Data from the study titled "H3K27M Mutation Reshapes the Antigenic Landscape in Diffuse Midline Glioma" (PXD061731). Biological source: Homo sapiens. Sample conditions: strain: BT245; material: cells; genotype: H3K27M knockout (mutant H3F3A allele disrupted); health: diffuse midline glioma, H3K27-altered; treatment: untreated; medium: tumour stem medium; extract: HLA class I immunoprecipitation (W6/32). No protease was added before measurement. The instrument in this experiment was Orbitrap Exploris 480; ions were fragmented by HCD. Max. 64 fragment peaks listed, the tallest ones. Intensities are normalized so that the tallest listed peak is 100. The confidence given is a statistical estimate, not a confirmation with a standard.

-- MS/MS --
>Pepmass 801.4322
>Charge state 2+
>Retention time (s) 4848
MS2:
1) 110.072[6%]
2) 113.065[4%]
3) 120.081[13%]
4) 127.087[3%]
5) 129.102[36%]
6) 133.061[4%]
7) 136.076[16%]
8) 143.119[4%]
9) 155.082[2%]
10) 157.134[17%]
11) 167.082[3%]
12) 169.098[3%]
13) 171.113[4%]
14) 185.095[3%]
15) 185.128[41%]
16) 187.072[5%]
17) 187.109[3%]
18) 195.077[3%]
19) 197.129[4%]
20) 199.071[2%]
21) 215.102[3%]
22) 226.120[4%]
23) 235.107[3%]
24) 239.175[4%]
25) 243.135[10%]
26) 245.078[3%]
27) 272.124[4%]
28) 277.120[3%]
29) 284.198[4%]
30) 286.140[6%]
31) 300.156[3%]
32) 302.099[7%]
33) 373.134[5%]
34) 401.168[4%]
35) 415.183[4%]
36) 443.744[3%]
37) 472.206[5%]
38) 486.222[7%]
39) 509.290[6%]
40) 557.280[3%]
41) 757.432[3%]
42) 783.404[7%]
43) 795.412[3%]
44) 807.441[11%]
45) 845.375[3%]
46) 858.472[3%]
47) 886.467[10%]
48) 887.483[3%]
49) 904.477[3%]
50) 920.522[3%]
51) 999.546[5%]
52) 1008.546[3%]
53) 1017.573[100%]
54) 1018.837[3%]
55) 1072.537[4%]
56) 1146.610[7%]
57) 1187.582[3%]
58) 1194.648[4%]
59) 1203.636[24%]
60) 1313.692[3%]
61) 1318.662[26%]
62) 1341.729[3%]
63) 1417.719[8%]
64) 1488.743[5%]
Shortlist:
1. IAVDGEPLGRVSFEL	secure
Precursor mass error: +2.4 ppm
Bonds covered: 11 of 14
Protein match: Peptidyl-prolyl cis-trans isomerase A (PPIA, P62937)
Observed mass: 1600.850 Da
Assigned peaks:
- 807.441: y7
- 920.522: y8 +L
- 1017.573: y9 +P
- 509.290: y9++
- 1146.610: y10 +E
- 1203.636: y11 +G
- 1318.662: y12 +D
- 1417.719: y13 +V
- 1488.743: y14 +A
- 185.128: b2 +IA
- 284.198: b3 +V
- 795.412: b8
- 1008.546: b10 +GR
- 1194.648: b12 +VS
- 1341.729: b13 +F
- 243.135: y2-H2O
- 999.546: y9-H2O
- 157.134: a2
- 143.119: AV-CO internal
- 169.098: VS-H2O internal
- 171.113: AV internal
- 187.072: GE internal
- 187.109: VS internal
- 215.102: VD internal
- 235.107: SF internal
- 272.124: VDG internal
- 277.120: FE internal
- 286.140: AVD internal
- 302.099: DGE internal
- 401.168: VDGE internal
- 120.081: F immonium